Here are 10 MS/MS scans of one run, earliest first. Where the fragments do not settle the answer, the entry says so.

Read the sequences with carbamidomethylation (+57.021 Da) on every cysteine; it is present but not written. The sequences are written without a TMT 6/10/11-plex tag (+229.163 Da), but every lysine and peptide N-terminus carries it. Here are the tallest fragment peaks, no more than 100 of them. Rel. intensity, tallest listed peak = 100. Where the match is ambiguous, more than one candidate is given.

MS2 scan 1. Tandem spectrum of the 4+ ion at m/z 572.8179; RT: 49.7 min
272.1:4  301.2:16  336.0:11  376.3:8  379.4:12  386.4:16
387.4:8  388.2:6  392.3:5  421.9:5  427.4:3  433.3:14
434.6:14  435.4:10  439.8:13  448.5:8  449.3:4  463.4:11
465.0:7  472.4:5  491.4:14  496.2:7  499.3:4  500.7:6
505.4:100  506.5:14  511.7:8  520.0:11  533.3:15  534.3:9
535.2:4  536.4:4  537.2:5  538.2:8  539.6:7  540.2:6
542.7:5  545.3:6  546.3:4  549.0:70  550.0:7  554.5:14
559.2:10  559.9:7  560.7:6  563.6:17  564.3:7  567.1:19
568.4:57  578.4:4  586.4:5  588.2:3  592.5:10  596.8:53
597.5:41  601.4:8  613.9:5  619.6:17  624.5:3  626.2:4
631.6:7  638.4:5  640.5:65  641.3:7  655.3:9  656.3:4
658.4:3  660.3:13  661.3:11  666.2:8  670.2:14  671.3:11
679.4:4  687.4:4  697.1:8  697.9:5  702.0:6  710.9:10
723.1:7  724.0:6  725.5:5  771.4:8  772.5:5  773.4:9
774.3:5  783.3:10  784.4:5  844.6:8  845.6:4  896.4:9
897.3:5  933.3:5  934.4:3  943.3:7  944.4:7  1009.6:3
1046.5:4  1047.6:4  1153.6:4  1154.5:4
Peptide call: TGPP[+15.9949]GPSGISGPP[+15.9949]GPP[+15.9949]GPAGK
Confidence: moderate, 65%
Other contenders: none close
Identified fragments: b9++ (505.4); b10++ (549.0); y12++ (640.5); y11++ (596.8); y4++ (301.2); y6++ (386.4); y2 (433.3); y8++ (463.4); y9++ (520.0); b14++ (710.9); b8 (896.4); b5 (655.3); y4 (601.4); y13++ (697.1); b17++ (844.6); y1 (376.3); y6 (771.4); y14++ (725.5); b8 isotope (897.3); b5 isotope (656.3); b11 (1153.6); y5 (658.4); b9 (1009.6)

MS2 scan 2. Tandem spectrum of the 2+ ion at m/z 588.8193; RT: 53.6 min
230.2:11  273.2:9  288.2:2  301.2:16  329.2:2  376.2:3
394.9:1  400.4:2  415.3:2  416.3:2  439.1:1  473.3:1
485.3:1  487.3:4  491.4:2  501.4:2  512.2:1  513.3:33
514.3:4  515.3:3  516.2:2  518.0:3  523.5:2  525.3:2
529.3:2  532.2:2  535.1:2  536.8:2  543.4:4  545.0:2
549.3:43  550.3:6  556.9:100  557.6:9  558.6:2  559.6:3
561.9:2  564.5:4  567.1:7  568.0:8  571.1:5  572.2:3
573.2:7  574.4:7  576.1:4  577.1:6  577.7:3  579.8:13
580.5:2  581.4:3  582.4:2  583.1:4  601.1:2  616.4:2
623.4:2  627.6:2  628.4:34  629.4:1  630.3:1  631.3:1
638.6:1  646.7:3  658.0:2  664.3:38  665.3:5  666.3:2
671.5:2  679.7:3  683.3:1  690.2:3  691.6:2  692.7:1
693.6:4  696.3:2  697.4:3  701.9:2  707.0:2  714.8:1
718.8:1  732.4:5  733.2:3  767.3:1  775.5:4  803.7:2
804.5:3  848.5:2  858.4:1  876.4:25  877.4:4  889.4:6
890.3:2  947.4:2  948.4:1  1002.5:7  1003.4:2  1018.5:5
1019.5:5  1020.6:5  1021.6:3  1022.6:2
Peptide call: APN[+0.9840]DFNLR
Confidence: very strong, 99%
Other contenders: none close
Precursor error: +8.7 ppm; Backbone bonds with an ion: 6 of 7; Species: Homo sapiens; Residues whose order the peaks leave open: P2-N3
Identified fragments: y4 (549.3); y5 (664.3); b4 (628.4); b3 (513.3); y7 (876.4); b1 (301.2); precursor-H2O++ (579.8); a1 (273.2); b7 (1002.5); b6 (889.4); y4 isotope (550.3); y5 isotope (665.3); b5 (775.5); y7 isotope (877.4); b3 isotope (514.3); y2 (288.2); b7 isotope (1003.4); b6 isotope (890.3); b4 isotope (629.4)

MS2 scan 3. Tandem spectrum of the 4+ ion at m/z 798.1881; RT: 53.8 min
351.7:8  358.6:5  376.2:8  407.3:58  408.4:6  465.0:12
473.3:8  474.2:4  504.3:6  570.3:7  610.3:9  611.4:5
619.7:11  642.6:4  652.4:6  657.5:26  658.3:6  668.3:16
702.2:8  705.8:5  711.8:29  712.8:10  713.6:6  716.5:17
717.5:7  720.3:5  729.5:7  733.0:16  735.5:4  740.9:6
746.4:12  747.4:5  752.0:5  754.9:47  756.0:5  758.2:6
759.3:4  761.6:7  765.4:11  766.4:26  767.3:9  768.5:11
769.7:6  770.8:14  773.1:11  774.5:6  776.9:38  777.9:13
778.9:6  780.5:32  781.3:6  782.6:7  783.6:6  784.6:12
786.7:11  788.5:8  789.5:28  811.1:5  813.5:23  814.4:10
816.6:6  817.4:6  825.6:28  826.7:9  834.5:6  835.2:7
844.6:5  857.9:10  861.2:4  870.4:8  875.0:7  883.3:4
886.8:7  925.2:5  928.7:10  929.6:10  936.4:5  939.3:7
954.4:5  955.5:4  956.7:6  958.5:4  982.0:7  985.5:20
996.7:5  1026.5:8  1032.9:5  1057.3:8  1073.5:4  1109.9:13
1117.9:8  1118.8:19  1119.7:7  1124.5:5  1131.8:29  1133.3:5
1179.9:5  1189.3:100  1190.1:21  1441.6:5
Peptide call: KN[+0.9840]DKEAAGEGPALYEDPPDQK
Confidence: strong, 95%
Other contenders: none close
Precursor error: +6.9 ppm; Backbone bonds with an ion: 10 of 20; Species: Homo sapiens; Residues whose order the peaks leave open: K1-N2, D3-G8, E9-L13
Identified fragments: b16++ (1189.3); y5++ (407.3); b15+++ (754.9); b15++ (1131.8); b14+++ (711.8); a3 (789.5); b17+++ (825.6); b13+++ (657.5); y5 (813.5); b13++ (985.5); y4 (716.5); y6++ (465.0); b18+++ (857.9); y6 (928.7); y5 isotope (814.4); b2++ (351.7); y1 (376.2); y4 isotope (717.5); y2 (504.3); y13++ (844.6)

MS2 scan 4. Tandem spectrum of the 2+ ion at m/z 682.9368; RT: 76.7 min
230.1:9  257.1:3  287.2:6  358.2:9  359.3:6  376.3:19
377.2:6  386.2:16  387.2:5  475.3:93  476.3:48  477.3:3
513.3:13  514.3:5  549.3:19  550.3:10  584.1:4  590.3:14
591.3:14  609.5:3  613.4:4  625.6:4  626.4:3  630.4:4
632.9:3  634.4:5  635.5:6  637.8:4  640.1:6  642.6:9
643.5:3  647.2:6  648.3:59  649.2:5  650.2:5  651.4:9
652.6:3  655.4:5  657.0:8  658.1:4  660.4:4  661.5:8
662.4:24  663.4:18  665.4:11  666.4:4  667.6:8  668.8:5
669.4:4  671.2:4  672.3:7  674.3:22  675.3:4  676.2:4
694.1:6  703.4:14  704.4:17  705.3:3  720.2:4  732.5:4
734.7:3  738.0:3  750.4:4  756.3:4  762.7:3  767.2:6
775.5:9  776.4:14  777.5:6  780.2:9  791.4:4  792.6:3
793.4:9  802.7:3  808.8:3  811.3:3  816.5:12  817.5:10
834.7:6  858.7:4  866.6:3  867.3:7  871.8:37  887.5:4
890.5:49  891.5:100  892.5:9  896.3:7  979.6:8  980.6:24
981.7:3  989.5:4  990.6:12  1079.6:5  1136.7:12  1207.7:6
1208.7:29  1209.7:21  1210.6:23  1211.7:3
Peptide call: GVYLIDVK
Confidence: very strong, 99%
Other contenders: none close
Precursor error: +8.0 ppm; Backbone bonds with an ion: 7 of 7; Species: Homo sapiens; Specificity: one end was not made by the enzyme; Residues whose order the peaks leave open: none
Identified fragments: y2 (475.3); b6 (890.5); b4 (662.4); b3 (549.3); y1 (376.3); b2 (386.2); y3 (590.3); y4 (703.4); y5 (816.5); a2 or y1-H2O (358.2); b5 (775.5); y6 (979.6); y1 isotope (377.2); b1 (287.2); b2 isotope (387.2); a4 (634.4); b7 (989.5)

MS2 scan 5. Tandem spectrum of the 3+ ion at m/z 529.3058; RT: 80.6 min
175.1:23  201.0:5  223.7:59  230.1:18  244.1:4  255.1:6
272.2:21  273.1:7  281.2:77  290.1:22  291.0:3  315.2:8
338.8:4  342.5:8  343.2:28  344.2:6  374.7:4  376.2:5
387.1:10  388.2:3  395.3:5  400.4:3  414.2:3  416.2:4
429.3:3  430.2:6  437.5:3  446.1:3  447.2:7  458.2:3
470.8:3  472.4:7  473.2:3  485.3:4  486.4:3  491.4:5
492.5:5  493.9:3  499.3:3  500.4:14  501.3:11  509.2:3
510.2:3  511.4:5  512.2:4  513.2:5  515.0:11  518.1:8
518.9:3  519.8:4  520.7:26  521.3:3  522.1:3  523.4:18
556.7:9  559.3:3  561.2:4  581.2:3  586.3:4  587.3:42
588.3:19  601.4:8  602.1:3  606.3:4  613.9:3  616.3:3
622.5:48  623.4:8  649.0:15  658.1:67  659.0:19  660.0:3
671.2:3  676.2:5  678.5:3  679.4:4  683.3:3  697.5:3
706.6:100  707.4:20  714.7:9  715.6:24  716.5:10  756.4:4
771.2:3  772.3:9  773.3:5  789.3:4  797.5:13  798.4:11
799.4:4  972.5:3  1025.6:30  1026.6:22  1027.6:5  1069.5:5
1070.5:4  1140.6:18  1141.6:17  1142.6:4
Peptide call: LPFPIIDDRN[+0.9840]R
Confidence: very strong, 99%
Other contenders: none close
Precursor error: +8.1 ppm; Backbone bonds with an ion: 8 of 10; Species: Homo sapiens; Residues whose order the peaks leave open: P2-F3, P4-I5
Identified fragments: b10++ (706.6); y4++ (281.2); y3++ (223.7); y10++ (622.5); b3 (587.3); b7 (1025.6); b1 (343.2); y1 (175.1); y2 (290.1); b7 isotope (1026.6); y2-H2O or y4-H2O++ (272.2); b3 isotope (588.3); b8 (1140.6); precursor-H2O+++ (523.4); b9++ (649.0); y8++ (500.4); b5 (797.5); y6-NH3 (772.3); a1 (315.2); y6++ (395.3); y6-NH3 isotope (773.3); y5 (676.2); y4 (561.2); y5++ (338.8); y6 (789.3); y3 (446.1)

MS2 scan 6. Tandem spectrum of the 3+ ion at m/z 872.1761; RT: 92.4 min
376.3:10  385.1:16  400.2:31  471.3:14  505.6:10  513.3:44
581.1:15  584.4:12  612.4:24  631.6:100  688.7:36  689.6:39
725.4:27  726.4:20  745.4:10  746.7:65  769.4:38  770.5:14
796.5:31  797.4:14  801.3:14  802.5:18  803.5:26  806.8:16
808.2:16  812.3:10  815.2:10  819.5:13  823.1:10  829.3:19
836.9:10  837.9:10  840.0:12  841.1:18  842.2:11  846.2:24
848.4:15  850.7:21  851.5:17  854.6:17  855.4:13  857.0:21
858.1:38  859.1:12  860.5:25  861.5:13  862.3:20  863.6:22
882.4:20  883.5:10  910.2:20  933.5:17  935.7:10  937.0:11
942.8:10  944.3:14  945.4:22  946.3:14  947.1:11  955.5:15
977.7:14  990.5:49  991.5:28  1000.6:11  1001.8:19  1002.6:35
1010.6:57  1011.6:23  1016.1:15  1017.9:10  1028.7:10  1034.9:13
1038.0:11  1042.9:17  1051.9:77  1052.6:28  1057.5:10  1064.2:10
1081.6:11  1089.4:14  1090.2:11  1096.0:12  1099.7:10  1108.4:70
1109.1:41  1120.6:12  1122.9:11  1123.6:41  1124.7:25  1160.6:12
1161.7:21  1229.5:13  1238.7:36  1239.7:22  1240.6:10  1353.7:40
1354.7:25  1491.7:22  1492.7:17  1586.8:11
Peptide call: QLINALQIN[+0.9840]N[+0.9840]TAVGHALVLPAGR
Confidence: strong, 95%
Other contenders: none close
Precursor error: +9.9 ppm; Backbone bonds with an ion: 16 of 22; Species: Homo sapiens; Residues whose order the peaks leave open: Q1-L2, N4-A5, A12-V13, P20-R23
Identified fragments: y13++ (631.6); b18++ (1051.9); b19++ (1108.4); y15++ (746.7); b7 (1010.6); y10 (990.5); y5 (513.3); b8 (1123.6); b10 (1353.7); b5 (769.4); y17-H2O++ (858.1); b9 (1238.7); y14++ (688.7); y4 (400.2); y8 (796.5); y10 isotope (991.5); y7 (725.4); b10 isotope (1354.7); b8 isotope (1124.7); y6 (612.4); b7 isotope (1011.6); y15 (1491.7); b9 isotope (1239.7); b16++ (945.4); b6 (882.4); b15++ (910.2); a6 (854.6); y9 (933.5); y15 isotope (1492.7); y20++ (1016.1); y12++ (581.1); b2 (471.3); y8 isotope (797.4); b5 isotope (770.5); b3 (584.4); y12 (1160.6); b6 isotope (883.5)

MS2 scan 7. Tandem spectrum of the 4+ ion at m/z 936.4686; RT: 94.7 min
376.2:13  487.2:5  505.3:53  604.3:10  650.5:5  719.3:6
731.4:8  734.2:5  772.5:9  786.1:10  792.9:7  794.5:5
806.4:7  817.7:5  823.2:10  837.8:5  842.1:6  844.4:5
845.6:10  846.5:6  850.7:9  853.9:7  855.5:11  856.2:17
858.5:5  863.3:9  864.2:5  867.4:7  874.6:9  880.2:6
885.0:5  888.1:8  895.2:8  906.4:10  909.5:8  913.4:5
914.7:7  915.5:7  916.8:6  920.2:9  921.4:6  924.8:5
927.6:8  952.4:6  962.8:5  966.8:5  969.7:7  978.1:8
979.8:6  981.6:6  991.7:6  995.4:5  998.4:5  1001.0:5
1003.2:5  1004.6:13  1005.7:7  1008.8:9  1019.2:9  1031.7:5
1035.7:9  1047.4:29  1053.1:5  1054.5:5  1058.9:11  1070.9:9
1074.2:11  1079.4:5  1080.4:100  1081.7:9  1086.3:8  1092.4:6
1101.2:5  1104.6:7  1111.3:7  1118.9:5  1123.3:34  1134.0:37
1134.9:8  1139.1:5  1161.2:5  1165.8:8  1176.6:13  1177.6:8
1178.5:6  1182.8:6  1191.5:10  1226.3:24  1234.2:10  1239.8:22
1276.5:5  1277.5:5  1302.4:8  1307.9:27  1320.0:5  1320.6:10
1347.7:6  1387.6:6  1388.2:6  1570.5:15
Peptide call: SLGPN[+0.9840]SCSAN[+0.9840]GPGLYLIHGPNLYCYSDVEK
Confidence: moderate, 80%
Other contenders: none close
Identified fragments: y27-H2O+++ or b28+++ (1080.4); y2 (505.3); b23++ (1307.9); b22++ (1226.3); b27++ (1570.5); y18-H2O++ (1176.6); y1 (376.2); y19+++ (823.2); y21++ (1320.6); a10 (1191.5); y3 (604.3); y19++ (1234.2); y15++ (1019.2); b18++ (1035.7); y27+++ or b9-H2O (1086.3); y5 (806.4); b15++ (853.9); y4 (719.3); y6-NH3 (952.4); b11 (1276.5); b11 isotope (1277.5)

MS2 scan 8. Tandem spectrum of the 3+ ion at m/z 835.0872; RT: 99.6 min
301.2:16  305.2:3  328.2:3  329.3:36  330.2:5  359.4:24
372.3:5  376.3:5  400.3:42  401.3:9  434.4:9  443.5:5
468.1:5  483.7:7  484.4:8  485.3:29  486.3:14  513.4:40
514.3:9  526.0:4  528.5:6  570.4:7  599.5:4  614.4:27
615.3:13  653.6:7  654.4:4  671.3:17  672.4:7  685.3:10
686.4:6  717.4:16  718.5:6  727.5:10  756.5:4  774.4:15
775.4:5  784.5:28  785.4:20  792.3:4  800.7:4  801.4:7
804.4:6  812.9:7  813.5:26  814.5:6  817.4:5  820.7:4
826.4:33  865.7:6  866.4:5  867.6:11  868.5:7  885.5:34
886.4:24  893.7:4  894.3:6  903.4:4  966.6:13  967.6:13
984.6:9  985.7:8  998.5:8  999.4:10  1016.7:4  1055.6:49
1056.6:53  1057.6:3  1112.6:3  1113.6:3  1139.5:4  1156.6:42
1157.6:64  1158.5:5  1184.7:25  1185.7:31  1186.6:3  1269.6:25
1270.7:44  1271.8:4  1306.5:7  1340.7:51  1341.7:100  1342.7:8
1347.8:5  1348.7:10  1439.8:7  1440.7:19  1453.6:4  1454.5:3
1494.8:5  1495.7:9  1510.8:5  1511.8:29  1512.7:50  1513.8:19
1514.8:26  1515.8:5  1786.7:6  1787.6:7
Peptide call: not identified

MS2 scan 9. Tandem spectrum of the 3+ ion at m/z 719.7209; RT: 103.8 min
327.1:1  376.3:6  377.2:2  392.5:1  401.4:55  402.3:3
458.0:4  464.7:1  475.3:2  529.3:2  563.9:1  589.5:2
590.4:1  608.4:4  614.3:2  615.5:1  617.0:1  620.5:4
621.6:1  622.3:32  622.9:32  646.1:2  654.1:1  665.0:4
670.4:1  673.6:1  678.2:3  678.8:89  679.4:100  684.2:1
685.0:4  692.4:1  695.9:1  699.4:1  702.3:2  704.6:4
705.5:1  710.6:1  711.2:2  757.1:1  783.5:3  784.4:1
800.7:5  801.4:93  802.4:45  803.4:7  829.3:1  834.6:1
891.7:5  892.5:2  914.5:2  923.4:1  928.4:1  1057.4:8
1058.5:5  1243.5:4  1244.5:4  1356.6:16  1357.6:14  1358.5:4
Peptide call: N[+0.9840]SSYFVEWIPNN[+0.9840]VK
Confidence: moderate, 70%
Other contenders: N[+0.9840]SSYFVEWIPN[+0.9840]NVK - very weak, 25%
These differ only in where the modification sits.
Identified fragments for the leading candidate: y5 (801.4); b9++ (678.8); y5++ (401.4); y5 isotope (802.4); b8++ (622.3); b9 (1356.6); b9 isotope (1357.6); b7 (1057.4); y1 (376.3); b13++ (891.7); b7 isotope (1058.5); y4 (704.6); y9++ (665.0); b8 (1243.5); y6++ (458.0); b8 isotope (1244.5); y5-H2O (783.5); b7++ (529.3); y2 (475.3); y1 isotope (377.2); y4 isotope (705.5); y5-H2O isotope (784.4)

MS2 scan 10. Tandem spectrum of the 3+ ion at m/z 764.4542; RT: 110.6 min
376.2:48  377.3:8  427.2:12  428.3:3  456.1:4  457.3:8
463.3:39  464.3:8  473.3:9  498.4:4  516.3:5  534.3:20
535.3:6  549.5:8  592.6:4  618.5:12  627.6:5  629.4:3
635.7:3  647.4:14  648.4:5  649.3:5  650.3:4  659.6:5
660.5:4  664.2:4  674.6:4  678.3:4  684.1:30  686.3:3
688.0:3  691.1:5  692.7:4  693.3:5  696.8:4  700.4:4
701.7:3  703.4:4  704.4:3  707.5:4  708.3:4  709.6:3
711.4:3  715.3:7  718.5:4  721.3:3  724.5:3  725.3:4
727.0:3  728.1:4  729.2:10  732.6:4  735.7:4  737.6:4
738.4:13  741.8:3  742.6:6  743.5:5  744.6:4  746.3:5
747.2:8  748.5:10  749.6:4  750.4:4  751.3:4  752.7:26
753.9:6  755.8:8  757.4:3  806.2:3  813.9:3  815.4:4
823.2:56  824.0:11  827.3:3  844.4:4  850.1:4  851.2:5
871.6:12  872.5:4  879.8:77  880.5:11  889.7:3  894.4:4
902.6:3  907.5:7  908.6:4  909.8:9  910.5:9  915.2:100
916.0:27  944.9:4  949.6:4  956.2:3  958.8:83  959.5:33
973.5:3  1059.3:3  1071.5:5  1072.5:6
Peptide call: TLAQ[+0.9840]LNPESSLFIIASK
Confidence: weak, 50%
Other contenders: TLAQLN[+0.9840]PESSLFIIASK - weak, 40%
These differ only in where the modification sits.
Species: Homo sapiens
Identified fragments for the leading candidate: b15++ (915.2); b16++ (958.8); b14++ (879.8); b13++ (823.2); y1 (376.2); y2 (463.3); b11-H2O++ (684.1); y3 (534.3); y4 (647.4); b6 (871.6); b2-NH3 or b6-H2O++ (427.2); b8++ (549.5); y1 isotope (377.3); y2 isotope (464.3); y6 (907.5); y3 isotope (535.3); y4 isotope (648.4); b6 isotope (872.5); y6 isotope (908.6); b5 (757.4); y4-H2O (629.4)

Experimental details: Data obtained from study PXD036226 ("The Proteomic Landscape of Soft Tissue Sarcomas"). Taxon: Homo sapiens. FFPE deparaffinisation, heat lysis, FASP trypsin digestion, TMT 11-plex labelling with pooled reference (131C), high-pH reversed-phase fractionation into 10 fractions, nanoLC on C18 50 cm, Orbitrap Fusion Lumos SPS-MS3. Recorded for this sample: material: formalin-fixed paraffin-embedded tumour tissue; clinical group: soft tissue sarcoma; mixed: 10 sarcoma patient samples plus pooled reference; fraction: high-pH fraction 05. The proteins had been digested by trypsin. Instrument used: Orbitrap Fusion Lumos. Fragmentation used: CID. Low-resolution MS/MS; allow 0.5 m/z on fragment masses.